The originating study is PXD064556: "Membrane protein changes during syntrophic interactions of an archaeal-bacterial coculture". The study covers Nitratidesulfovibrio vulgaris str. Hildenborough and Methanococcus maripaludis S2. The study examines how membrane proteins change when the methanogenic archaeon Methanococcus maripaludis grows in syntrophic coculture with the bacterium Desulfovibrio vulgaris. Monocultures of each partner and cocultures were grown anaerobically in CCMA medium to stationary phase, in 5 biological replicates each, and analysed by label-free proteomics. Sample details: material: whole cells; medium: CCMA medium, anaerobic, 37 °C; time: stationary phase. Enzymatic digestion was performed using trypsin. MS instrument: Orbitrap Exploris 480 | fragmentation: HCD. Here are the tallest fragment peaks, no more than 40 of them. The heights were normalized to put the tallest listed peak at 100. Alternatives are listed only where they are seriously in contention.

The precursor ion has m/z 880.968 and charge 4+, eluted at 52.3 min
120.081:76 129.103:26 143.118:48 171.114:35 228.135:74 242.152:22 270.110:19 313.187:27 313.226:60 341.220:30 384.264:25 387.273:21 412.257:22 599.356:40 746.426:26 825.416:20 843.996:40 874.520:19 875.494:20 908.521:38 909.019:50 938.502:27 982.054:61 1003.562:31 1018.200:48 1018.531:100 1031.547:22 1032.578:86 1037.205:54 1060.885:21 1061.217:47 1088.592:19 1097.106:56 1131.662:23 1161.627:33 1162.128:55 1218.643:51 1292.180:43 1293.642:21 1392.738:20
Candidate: VAGIAGPGDSLFNEETFETLEVLKEKFPDLVR (confidence 0.99)
Modified residues: none; Theoretical neutral mass: 3519.8137 Da; Intensity explained: 93%; Bonds covered: 20 of 31; Protein: FeMo cofactor biosynthesis protein NifB (MMP0658, Q6LZH0); Protein positions: 87-118; Species: Methanococcus maripaludis
Marked peaks: Imm-F at 120.081, a2 at 143.118, b2 at 171.114, b3 at 228.135, internal AGI at 242.152, internal PGD at 270.110, internal AGIA at 313.187, a4 at 313.226, b4 at 341.220, a5 at 384.264, y3 at 387.273, b5 at 412.257, y5 at 599.356, y6 at 746.426, b10 at 825.416, y14++ at 843.996, y7 at 874.520, y15++ at 908.521, y15++ 13C at 909.019, b11 at 938.502, y16++ at 982.054, y8 at 1003.562, y26+++ at 1018.200, y26+++ 13C at 1018.531, y17++ at 1032.578, y27+++ at 1037.205, y28+++ at 1060.885, y28+++ 13C at 1061.217, y18-NH3++ at 1088.592, y18++ at 1097.106, y9 at 1131.662, y19++ at 1161.627, y19++ 13C at 1162.128, y20++ at 1218.643, y21++ at 1292.180